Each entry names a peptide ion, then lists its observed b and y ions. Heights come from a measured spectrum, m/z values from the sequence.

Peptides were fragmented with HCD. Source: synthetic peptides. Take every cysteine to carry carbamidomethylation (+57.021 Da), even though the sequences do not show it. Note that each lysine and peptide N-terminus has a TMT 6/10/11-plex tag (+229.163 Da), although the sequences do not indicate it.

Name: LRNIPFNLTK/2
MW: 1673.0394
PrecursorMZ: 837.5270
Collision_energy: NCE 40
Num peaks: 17
343.254 44 b1
376.276 100 y1
477.323 39 y2
485.805 5 b6^2+
499.355 27 b2
542.827 18 b7^2+
590.407 14 y3
613.398 34 b3
704.450 15 y4
726.482 13 b4
851.519 9 y5
948.572 72 y6
970.604 6 b6
1061.656 7 y7
1084.646 22 b7
1175.699 9 y8
1298.778 9 b9

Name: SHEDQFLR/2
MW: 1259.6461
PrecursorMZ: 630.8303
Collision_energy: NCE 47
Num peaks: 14
175.119 100 y1
288.203 10 y2
317.202 42 b1
349.669 63 b4^2+
413.698 24 b5^2+
435.271 9 y3
454.261 39 b2
563.330 66 y4
583.304 19 b3
678.357 13 y5
698.331 74 b4
807.400 12 y6
826.389 16 b5
973.458 5 b6

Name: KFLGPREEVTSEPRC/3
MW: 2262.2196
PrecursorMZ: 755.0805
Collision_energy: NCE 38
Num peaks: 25
179.048 22 y1
294.218 4 b1^2+
335.150 1 y2
367.752 5 b2^2+
424.294 5 b3^2+
432.202 100 y3
452.805 5 b4^2+
561.245 1 y4
579.382 4 b6^2+
587.428 9 b1
643.903 3 b7^2+
648.277 4 y5
680.320 2 y11^2+
708.424 9 b8^2+
734.497 3 b2
757.958 2 b9^2+
808.482 6 b10^2+
847.581 3 b3
848.393 5 y7
851.998 12 b11^2+
904.602 3 b4
916.520 34 b12^2+
965.046 4 b13^2+
977.436 3 y8
1106.478 3 y9

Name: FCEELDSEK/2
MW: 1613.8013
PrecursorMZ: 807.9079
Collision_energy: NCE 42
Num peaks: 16
376.276 84 y1
377.239 71 b1
505.318 16 y2
537.269 43 b2
592.350 100 y3
666.312 52 b3
707.377 24 y4
795.354 67 b4
820.461 17 y5
908.439 15 b5
949.504 7 y6
1023.465 48 b6
1078.547 3 y7
1110.497 8 b7
1238.577 7 y8
1239.540 7 b8